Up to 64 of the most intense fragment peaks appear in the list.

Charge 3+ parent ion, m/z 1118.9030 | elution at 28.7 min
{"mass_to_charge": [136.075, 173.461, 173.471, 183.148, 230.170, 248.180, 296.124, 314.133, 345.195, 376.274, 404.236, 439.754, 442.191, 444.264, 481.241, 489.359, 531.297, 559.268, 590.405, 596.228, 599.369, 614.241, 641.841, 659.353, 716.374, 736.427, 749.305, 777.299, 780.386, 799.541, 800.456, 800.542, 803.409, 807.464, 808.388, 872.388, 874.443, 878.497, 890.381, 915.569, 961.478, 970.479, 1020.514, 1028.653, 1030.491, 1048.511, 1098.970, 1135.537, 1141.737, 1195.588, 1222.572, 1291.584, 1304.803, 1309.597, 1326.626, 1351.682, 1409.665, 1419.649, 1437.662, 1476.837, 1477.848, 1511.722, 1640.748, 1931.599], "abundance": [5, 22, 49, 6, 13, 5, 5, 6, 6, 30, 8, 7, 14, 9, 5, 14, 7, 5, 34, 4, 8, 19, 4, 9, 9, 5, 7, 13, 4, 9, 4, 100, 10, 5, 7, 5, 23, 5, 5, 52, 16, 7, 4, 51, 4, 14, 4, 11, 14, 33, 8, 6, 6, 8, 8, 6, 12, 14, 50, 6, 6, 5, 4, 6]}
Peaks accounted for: 376.274 (y1), 489.359 (y2), 590.405 (y3), 800.542 (y5), 915.569 (y6), 1028.653 (y7), 1141.737 (y8), 1304.803 (y9), 1476.837 (y11), 345.195 (b1), 444.264 (b2), 531.297 (b3), 659.353 (b4), 716.374 (b5), 803.409 (b6), 874.443 (b7), 961.478 (b8), 1048.511 (b9), 1135.537 (b10), 1222.572 (b11), 1309.597 (b12), 1437.662 (b13), 1030.491 (b9-H2O), 1291.584 (b12-H2O), 1419.649 (b13-H2O), 1020.514 (a9), 1409.665 (a13), 296.124 (internal-PSE-H2O), 314.133 (internal-PSE), 442.191 (internal-QPSE), 614.241 (internal-PSEQGD), 136.075 (imm Y), 230.170 (intact tag), 1477.848 (y11 isotope)
Best candidate: [TMT6plex]-DVSQGSASSSSSQPSEQGDYIIDPITLK[TMT6plex]
Est. probability: 99%
Molecular formula: C137[13C]8H234N34[15N]2O54
Intensity explained: 69%
Backbone bonds with an ion: 22 of 27
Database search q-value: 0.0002
Protein: Serine-threonine rich protein (CTHT_0037230, G0S7W5)
Residues: 165-192

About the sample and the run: Species: Thermochaetoides thermophila. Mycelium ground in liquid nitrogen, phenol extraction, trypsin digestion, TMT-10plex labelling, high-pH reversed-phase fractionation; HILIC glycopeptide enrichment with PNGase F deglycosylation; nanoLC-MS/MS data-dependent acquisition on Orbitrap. Experimental condition: strain: CGMCC 3.17990; material: mycelium; medium: CCM medium; time: 3 days growth; temperature: 30, 50 and 55 °C mixed in one TMT set; fraction: 10. The peptides come from proteins digested with trypsin. MS2 spectra: HCD, acquired on Q Exactive Plus.